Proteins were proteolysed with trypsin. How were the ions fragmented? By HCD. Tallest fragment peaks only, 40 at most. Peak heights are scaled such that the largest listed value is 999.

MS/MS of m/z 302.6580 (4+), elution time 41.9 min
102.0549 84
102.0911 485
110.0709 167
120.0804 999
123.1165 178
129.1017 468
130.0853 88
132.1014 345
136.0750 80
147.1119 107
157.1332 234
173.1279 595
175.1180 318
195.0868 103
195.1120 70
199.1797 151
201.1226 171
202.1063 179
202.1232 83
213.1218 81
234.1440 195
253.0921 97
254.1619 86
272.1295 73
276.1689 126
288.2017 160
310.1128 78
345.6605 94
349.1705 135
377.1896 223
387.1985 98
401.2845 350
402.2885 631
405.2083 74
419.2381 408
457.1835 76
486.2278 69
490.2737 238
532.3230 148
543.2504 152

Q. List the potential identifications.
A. KFELFGHDSK (prob. 99%)

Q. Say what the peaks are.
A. 102.0549 imm(E), 110.0709 imm(H), 120.0804 imm(F), 129.1017 y1-H2O, 130.0853 y1-NH3, 147.1119 y1, 234.1440 y2, 272.1295 y5²⁺, 276.1689 b2, 310.1128 GHD internal, 345.6605 y6²⁺, 349.1705 y3, 387.1985 b3-H2O, 405.2083 b3, 457.1835 FGHD internal, 486.2278 y4, 543.2504 y5

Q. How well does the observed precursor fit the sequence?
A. The calculated value is m/z 302.6581, and the resulting error is -0.4 ppm.